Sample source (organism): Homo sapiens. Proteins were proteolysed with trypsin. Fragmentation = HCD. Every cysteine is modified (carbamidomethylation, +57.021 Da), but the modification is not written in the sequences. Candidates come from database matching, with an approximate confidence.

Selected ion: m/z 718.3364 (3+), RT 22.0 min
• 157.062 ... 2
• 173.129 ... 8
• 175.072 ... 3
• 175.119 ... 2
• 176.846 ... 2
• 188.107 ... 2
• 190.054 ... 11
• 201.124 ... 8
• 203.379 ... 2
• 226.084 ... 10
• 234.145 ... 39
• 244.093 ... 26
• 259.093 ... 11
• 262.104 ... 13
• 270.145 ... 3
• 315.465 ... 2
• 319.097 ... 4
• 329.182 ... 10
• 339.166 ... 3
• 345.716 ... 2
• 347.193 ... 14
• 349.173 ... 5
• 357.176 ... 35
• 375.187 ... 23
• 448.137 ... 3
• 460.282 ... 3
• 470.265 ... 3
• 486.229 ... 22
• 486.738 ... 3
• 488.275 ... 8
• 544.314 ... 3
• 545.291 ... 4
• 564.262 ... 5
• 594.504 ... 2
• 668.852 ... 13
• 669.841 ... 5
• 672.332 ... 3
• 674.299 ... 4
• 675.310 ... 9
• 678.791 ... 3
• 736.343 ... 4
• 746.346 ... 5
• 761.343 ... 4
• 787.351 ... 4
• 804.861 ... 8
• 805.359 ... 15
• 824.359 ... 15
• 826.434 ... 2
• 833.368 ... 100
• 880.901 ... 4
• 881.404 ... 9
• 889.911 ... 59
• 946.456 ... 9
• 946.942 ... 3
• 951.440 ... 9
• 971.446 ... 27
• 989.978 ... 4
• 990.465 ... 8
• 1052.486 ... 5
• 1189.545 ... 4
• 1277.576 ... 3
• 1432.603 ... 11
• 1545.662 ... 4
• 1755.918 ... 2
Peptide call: SSSIIGSSSASHTSQATSGAN[Deamidated]SK
Assignment confidence: confident
Modifications: deamidation on N21
Elemental formula: C84H141N27O39
Calculated mass: 2151.9880 Da
Precursor error: -0.3 ppm
Share of listed intensity explained: 68%
Bond coverage: 13 of 22
Protein's organism: Homo sapiens
Neutral mass: 2151.987 Da
Order not shown by the fragments: S8-S11, S14-Q15, A16-T17, S18-A20, S22-K23
Fragment matches:
* 157.062 = b2-H2O
* 173.129 = internal SI-CO
* 175.072 = b2
* 201.124 = internal SI
* 234.145 = y2
* 244.093 = b3-H2O
* 262.104 = b3
* 347.193 = a4
* 349.173 = y3
* 357.176 = b4-H2O
* 375.187 = b4
* 470.265 = b5-H2O
* 488.275 = b5
* 545.291 = b6
* 564.262 = y6
* 736.343 = y8
* 761.343 = y16++
* 804.861 = y17++
* 805.359 = y17++ isotope
* 824.359 = y18-H2O++
* 833.368 = y18++
* 880.901 = y19-H2O++
* 881.404 = y19-NH3++
* 889.911 = y19++
* 946.456 = y20++
* 951.440 = y10
* 989.978 = y21++
* 1052.486 = y11
* 1189.545 = y12